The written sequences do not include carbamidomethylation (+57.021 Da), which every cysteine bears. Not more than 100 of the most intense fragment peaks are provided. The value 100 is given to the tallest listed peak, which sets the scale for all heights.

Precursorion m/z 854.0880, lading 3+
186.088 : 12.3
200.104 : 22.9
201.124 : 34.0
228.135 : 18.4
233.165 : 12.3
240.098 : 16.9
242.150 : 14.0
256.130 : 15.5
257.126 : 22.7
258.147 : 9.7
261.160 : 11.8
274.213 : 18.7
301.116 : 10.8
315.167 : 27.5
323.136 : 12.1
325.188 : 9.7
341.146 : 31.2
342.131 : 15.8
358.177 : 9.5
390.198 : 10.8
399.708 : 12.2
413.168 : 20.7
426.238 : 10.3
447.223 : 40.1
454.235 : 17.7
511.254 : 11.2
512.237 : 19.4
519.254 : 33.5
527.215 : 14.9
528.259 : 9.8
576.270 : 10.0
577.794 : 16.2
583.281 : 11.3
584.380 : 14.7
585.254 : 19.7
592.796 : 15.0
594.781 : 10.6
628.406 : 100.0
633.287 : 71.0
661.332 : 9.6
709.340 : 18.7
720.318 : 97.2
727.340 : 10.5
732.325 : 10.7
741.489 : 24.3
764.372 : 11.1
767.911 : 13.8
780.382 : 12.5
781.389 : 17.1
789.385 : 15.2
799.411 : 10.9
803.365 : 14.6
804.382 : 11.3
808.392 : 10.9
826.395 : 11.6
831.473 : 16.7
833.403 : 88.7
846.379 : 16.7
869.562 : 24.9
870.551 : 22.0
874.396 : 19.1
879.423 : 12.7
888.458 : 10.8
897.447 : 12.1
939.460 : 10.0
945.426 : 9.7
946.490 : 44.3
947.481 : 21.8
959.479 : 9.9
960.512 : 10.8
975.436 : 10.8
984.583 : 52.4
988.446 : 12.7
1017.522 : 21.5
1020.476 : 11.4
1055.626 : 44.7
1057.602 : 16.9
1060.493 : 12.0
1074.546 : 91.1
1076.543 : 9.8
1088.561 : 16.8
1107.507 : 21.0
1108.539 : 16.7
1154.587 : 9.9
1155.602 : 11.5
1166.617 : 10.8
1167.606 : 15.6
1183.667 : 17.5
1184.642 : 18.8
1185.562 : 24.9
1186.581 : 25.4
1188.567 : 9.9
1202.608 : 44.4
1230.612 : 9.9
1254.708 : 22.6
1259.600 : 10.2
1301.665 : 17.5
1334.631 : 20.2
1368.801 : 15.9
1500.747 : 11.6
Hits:
1. SINPDEAVAYGAAVQGAILSGEGNEK (secure, 99%)
PTMs: none | Calculated monoisotopic mass: 2559.2453 Da | Precursor mass error: -1.2 ppm | Bonds covered: 18 of 25 | Neutral mass: 2559.242 Da
Interpreted peaks: y7 = 720.318; y11 = 1074.546; y8 = 833.403; y6 = 633.287; y12 = 1202.608; y9 = 946.490; y4 = 447.223; b2 = 201.124; b3 = 315.167; y12-NH3 = 1185.562; int. GAA = 200.104; int. QGA = 257.126; y10 = 1017.522; int. PDEA = 413.168; int. PDEAV = 512.237; y13 = 1301.665; int. PDE = 342.131; y12-H2O²⁺ = 592.796; int. AVA = 242.150; b9-H2O = 879.423; b9 = 897.447; b10 = 1060.493; y16 = 1500.747; b8 = 826.395; b8-H2O = 808.392; y3 = 390.198; int. EGN = 301.116; b7 = 727.340; b13 = 1259.600; y5 = 576.270; b12 = 1188.567; int. INP = 325.188; y2-H2O = 258.147

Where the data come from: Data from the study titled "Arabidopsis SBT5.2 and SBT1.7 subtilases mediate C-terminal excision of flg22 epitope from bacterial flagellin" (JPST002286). Sample conditions: organism: Arabidopsis thaliana; strain: Columbia; material: submerged culture medium; genotype: wild type; medium: B5 liquid medium with 1% sucrose; extract: Lys-C/trypsin digest. Proteins were cut into peptides with trypsin. Instrument used: Q Exactive. Fragmentation used: HCD.